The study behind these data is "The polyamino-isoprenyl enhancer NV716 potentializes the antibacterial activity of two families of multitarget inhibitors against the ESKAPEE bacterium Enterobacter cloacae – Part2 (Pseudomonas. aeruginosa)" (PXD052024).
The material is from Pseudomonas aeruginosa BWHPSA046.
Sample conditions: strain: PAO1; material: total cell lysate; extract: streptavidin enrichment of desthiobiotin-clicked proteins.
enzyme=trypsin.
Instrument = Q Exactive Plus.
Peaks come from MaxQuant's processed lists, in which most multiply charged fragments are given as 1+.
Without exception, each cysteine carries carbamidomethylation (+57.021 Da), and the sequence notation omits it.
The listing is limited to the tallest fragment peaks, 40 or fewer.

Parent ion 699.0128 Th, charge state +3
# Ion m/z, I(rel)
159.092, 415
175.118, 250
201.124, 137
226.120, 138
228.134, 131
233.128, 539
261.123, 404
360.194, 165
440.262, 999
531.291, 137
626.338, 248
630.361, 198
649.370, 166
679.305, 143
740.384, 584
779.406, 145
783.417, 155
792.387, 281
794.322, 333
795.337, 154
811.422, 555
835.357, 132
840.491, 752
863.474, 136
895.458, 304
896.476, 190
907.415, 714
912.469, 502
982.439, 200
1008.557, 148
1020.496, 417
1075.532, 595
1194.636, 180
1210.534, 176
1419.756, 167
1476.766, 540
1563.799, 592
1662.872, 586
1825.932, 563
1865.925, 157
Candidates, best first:
1. DPHDTDLLLYTANWPAPR | 98%
Mods: none
Intensity explained: 42%
Bond coverage: 8 of 17
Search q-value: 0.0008
Fragment annotation: 440.262: y4 | 907.415: b8 | 1075.532: y9 | 740.384: y6 | 811.422: y7 | 912.469: y8 | 1020.496: b9 | 159.092: imm(W) | 175.118: y1 | 626.338: y5 | 1865.925: y16-NH3 | 679.305: internal PHDTDL